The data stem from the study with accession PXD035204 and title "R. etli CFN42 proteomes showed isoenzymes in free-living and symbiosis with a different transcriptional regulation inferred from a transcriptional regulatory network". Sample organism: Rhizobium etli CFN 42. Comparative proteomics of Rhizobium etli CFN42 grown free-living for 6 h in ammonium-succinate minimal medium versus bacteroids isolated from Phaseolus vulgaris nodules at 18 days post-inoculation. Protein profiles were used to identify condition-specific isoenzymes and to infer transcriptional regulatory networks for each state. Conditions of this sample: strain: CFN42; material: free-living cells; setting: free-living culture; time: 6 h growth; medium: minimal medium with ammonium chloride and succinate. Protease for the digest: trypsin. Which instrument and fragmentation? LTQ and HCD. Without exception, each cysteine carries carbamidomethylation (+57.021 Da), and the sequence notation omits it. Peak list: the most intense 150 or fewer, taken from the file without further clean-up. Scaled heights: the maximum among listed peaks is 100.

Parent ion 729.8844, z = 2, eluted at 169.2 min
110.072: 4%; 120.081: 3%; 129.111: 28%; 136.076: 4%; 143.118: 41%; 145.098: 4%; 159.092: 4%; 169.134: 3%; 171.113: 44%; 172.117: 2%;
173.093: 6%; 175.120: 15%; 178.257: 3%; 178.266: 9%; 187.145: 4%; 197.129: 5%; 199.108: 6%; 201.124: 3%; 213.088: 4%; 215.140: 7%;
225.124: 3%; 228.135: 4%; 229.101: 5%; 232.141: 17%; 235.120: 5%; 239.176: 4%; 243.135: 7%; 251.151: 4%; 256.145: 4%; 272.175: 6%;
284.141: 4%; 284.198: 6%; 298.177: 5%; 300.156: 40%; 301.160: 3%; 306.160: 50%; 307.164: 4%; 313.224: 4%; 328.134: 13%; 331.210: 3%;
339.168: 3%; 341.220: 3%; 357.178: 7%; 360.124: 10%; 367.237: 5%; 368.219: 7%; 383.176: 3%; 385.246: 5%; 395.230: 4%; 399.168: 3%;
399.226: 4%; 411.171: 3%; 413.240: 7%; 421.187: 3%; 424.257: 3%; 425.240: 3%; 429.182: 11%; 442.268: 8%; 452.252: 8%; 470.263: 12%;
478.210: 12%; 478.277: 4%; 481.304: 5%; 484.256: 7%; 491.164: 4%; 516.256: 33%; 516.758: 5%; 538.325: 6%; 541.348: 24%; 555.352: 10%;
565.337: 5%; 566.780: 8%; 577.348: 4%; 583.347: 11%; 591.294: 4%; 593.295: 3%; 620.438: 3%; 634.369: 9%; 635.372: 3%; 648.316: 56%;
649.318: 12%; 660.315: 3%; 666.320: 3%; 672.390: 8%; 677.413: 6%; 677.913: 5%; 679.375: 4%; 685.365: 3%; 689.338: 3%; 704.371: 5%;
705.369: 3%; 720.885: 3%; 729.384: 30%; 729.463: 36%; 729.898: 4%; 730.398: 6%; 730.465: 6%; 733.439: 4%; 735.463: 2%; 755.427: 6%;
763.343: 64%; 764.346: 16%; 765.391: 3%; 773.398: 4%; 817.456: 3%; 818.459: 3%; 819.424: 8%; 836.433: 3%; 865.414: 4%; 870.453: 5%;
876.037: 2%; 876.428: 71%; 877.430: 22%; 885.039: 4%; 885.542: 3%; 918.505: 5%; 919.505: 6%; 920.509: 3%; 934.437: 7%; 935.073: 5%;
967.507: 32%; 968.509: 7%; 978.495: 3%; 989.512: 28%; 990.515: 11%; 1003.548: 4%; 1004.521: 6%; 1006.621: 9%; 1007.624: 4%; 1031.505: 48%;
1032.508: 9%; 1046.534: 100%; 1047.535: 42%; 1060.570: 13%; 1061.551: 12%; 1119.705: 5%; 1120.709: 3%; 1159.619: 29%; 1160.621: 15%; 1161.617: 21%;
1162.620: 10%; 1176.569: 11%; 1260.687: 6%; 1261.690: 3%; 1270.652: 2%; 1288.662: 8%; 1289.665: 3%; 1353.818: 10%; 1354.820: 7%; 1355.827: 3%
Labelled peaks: y1 +R 175.120; y2 +M 306.160; y3 +D 421.187; y4 +G 478.210; y5 +L 591.294; y6 +G 648.316; y7 +D 763.343; y8 +I 876.428; y9 +L 989.512; y10 +G 1046.534; y11 +L 1159.619; y12 +E 1288.662; b2 +GL 171.113; b3 +E 300.156; b4 +L 413.240; b5 +G 470.263; b6 +L 583.347; y12-H2O 1270.652; b4-H2O 395.230; b5-H2O 452.252; b6-H2O 565.337; a2 143.118; a4 385.246; a5 442.268; a6 555.352; prec-H2O^2 720.885; int(LE-CO) 215.140; int(LE-H2O) 225.124; int(GLG) 228.135; int(LE) 243.135; int(LGL) 284.198; int(GLID) 399.226; b2 M+1 172.117; b3 M+1 301.160; y2 M+1 307.164; y6 M+1 649.318; y7 M+1 764.346; y8 M+1 877.430; y9 M+1 990.515; y10 M+1 1047.535; y11 M+1 1160.621; y11 M+2 1161.617; y11 M+3 1162.620; y12 M+1 1289.665
Candidate sequences:
#1 GLELGLIDGLGDMR (prob. 99%)
Mods: none
Mass error: -0.4 ppm
Intensity explained: 53%
Protein: Protease protein (sohB, Q2KBU6)
Position in protein: 212-225
Taxon: Rhizobium etli
Measured neutral mass: 1457.754 Da
Residues the ladder does not order: G1-L2